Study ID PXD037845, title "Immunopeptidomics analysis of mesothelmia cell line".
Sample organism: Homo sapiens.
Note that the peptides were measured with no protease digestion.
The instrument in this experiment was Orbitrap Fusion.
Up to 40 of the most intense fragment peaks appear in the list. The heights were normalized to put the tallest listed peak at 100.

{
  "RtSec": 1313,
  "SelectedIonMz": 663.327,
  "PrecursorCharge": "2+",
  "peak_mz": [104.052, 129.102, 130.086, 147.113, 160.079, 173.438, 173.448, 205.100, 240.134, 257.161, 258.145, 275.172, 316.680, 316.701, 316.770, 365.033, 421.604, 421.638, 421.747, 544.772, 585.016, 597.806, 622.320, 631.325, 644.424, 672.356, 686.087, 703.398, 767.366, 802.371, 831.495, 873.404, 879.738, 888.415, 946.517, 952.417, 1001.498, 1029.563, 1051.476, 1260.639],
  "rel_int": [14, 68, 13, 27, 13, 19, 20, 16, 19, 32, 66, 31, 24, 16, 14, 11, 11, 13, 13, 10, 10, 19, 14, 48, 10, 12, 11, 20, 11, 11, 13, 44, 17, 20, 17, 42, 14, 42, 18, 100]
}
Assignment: MTM[Oxidation]DKSELVQK (secure)
Modified residues: oxidation on M3; Molecular formula: C54H96N14O20S2; Protein match: 14-3-3 protein beta/alpha (YWHAB, P31946); Neutral mass: 1324.639 Da; Order taken from the database: T2-M3, S6-L8
Peak annotations: 147.11 y1, 275.17 y2, 703.40 y6, 831.50 y7, 946.52 y8, 597.81 y10 2+, 952.42 b8, 1051.48 b9, 129.10 y1-H2O, 130.09 y1-NH3, 257.16 y2-H2O, 258.15 y2-NH3, 1029.56 y9-CH4SO, 888.42 b8-CH4SO, 205.10 a2, 631.33 precursor-CH4SO 2+, 104.05 immonium M